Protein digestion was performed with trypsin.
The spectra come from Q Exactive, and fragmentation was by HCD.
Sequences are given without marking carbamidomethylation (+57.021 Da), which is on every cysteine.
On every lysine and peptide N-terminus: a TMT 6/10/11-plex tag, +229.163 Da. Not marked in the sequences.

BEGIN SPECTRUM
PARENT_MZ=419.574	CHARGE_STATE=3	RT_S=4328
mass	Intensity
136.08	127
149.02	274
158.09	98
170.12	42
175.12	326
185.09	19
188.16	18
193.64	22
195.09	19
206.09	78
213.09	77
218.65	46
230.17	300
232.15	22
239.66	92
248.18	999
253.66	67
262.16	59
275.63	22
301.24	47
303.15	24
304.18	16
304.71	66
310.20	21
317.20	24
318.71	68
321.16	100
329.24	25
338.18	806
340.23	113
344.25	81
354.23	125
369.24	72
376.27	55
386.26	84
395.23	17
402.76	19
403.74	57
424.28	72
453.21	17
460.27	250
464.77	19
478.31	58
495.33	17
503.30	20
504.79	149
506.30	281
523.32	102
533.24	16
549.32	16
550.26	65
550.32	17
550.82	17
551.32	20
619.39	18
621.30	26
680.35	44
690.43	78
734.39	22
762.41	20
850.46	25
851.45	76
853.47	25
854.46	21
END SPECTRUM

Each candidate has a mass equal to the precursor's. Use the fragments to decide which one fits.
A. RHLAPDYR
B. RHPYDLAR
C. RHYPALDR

A - RHLAPDYR. Matched b and y ion counts: 12 for A, 5 for B and 5 for C.

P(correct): 99%
Peak identities: 338.18 y2 | 175.12 y1 | 230.17 tag ion | 506.30 b2-NH3 | 460.27 b6++ | 136.08 Y immonium | 354.23 b4++ | 321.16 y2-NH3 | 158.09 y1-NH3 | 690.43 b4-NH3 | 213.09 internal PD | 318.71 b3++ | 253.66 b2-NH3++ | 550.26 y4 | 621.30 y5 | 734.39 y6 | 275.63 y4++ | 193.64 b1++ | 310.20 b3-NH3++ | 185.09 internal PD-CO | 402.76 b5++ | 619.39 b3-NH3 | 453.21 y3 | 533.24 y4-NH3